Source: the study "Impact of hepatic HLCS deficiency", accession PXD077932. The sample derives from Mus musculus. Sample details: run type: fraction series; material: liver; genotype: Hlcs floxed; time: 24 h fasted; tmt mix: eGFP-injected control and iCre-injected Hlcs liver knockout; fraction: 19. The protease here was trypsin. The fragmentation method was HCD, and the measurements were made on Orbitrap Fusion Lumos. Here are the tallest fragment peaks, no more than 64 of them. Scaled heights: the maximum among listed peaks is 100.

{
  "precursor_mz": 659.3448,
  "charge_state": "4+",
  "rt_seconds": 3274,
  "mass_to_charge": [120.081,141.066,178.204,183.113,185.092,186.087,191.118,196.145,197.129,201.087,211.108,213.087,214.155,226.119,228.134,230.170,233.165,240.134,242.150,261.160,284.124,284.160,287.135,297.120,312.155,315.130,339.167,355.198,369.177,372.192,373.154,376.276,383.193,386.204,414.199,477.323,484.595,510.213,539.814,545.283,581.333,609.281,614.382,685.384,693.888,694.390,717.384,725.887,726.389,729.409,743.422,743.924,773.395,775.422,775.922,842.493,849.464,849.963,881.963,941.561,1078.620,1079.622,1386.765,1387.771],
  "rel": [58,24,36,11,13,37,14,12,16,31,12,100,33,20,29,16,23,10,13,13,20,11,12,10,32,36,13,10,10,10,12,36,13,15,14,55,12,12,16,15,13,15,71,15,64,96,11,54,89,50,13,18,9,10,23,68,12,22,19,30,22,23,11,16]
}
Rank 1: GGAEVQIFAPDVPQM[Oxidation]HVIDHTK[TMT6plex]
Estimated probability: 0.95
Modifications: oxidation on M15 and a TMT 6/10/11-plex tag on K22; Chemical formula: C114[13C]4H185N30[15N]O35S; Error: +1.0 ppm; Bond coverage: 12 of 21; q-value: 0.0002; Residues the ladder does not order: G1-A3, Q6-D11, P13-M15
Ion assignments:
* 120.081 = immonium F
* 186.087 = b3
* 230.170 = intact tag
* 284.124 = internal-APD
* 287.135 = a4
* 297.120 = b4-18
* 312.155 = internal-PDV
* 315.130 = b4
* 373.154 = internal-PQM[Oxidation]
* 376.276 = y1
* 383.193 = internal-APDV
* 386.204 = a5
* 414.199 = b5
* 477.323 = y2
* 510.213 = internal-PQM[Oxidation]H
* 539.814 = y7^2
* 609.281 = internal-PQM[Oxidation]HV
* 614.382 = y3
* 693.888 = y10-64^2
* 694.390 = y10-64^2+i
* 725.887 = y10^2
* 726.389 = y10^2+i
* 729.409 = y4
* 743.422 = y11-64^2
* 743.924 = y11-64^2+i
* 775.422 = y11^2
* 842.493 = y5
* 941.561 = y6
* 1078.620 = y7
* 1079.622 = y7+i
* 1386.765 = y10-64
* 1387.771 = y10-64+i